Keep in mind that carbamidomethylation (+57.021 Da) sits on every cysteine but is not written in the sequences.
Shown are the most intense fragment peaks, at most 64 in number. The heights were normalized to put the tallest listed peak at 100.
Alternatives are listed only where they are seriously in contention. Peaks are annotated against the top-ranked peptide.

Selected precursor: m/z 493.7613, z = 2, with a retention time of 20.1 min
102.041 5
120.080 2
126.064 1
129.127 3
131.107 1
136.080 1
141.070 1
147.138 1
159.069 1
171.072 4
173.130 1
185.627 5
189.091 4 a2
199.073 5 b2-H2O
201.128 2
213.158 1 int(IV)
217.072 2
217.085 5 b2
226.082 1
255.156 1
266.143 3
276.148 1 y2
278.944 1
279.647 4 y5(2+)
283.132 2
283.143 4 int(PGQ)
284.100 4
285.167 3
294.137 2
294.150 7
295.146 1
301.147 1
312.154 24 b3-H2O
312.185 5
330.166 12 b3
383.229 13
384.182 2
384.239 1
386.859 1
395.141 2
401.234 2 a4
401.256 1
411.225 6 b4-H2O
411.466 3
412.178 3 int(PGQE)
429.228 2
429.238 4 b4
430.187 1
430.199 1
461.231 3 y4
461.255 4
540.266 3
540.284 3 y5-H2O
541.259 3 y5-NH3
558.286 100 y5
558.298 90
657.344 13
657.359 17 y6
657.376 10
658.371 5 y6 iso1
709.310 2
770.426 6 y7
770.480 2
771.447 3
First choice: ESIVPGQEK
Estimated probability: 99%
Not ruled out: none
Precursor mass error: +0.0 ppm
Bond coverage: 5 of 8
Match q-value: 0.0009
Stretches of unproven order: E1-S2, G6-Q7, E8-K9

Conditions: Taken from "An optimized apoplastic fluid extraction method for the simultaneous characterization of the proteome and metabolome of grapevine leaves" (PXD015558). The sample material stems from Vitis vinifera. The study optimises a vacuum-infiltration-centrifugation method to extract apoplastic fluid from grapevine leaves for simultaneous proteome and metabolome profiling. Two cultivars, Trincadeira and Regent, were sampled from clonal plants. Proteins were fractionated by 1D gel and digested in-gel. Experimental condition: material: leaf apoplastic fluid; extract: apoplastic proteins, methanol/ammonium acetate precipitated, in-gel trypsin digest. The proteins had been digested by trypsin. Instrument | TripleTOF 6600.